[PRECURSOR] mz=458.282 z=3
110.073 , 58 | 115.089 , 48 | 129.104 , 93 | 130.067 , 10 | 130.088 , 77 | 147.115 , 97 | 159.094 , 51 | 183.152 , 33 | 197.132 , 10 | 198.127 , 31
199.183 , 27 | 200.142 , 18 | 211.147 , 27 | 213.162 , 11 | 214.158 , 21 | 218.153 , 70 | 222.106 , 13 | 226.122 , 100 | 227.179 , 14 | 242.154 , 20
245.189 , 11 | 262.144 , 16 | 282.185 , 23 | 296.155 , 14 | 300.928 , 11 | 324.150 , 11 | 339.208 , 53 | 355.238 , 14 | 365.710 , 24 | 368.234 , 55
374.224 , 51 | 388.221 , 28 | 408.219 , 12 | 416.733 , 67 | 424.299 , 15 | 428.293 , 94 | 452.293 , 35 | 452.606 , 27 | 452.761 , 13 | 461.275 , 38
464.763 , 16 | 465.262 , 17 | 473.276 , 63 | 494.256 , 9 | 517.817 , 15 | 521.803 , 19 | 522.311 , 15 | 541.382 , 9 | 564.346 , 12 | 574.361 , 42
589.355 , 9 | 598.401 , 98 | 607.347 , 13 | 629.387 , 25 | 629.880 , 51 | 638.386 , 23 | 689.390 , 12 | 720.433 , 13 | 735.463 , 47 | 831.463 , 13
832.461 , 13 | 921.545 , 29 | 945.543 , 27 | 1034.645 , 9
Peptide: PQLIWHGLPLAK
P(correct): 0.99
Formula: C67H105N17O14
Theoretical neutral mass: 1371.8027 Da
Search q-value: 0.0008
Protein: Pyruvate dehydrogenase E1 component subunit alpha (pdhA, A0A1D2LH44)
Precursor neutral mass: 1371.824 Da
Order not shown by the fragments: none
Ion assignments:
- 110.073: imm. H
- 129.104: y1-H2O
- 130.088: y1-NH3
- 147.115: y1
- 159.094: imm. W
- 183.152: int(LP-CO)
- 198.127: a2
- 199.183: int(LI-CO)
- 200.142: y2-H2O
- 211.147: int(LP)
- 214.158: int(QL-CO)
- 218.153: y2
- 226.122: b2
- 227.179: int(LI)
- 242.154: int(QL)
- 282.185: int(PLA)
- 296.155: int(WH-CO)
- 324.150: int(WH)
- 339.208: b3
- 355.238: int(QLI)
- 368.234: y7 2+
- 388.221: b6 2+
- 408.219: b7-NH3 2+
- 416.733: b7 2+
- 424.299: a4
- 428.293: y4
- 452.293: b4
- 452.606: p-NH3 3+
- 452.761: y8-NH3 2+
- 461.275: y8 2+
- 464.763: b8-NH3 2+
- 465.262: b8-NH3 2+ iso1
- 473.276: b8 2+
- 494.256: int(IWHG)
- 517.817: y9 2+
- 521.803: b9 2+
- 541.382: y5
- 574.361: y10 2+
- 598.401: y6
- 629.880: y11-NH3 2+
- 638.386: y11 2+
- 735.463: y7
- 832.461: b7
- 921.545: y8
- 945.543: b8

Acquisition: Conditions of this sample: material: bacterial cells; medium: meat simulation medium; time: exponential growth phase. Proteolysis: trypsin. The spectra come from Q Exactive HF-X, and fragmentation was by HCD.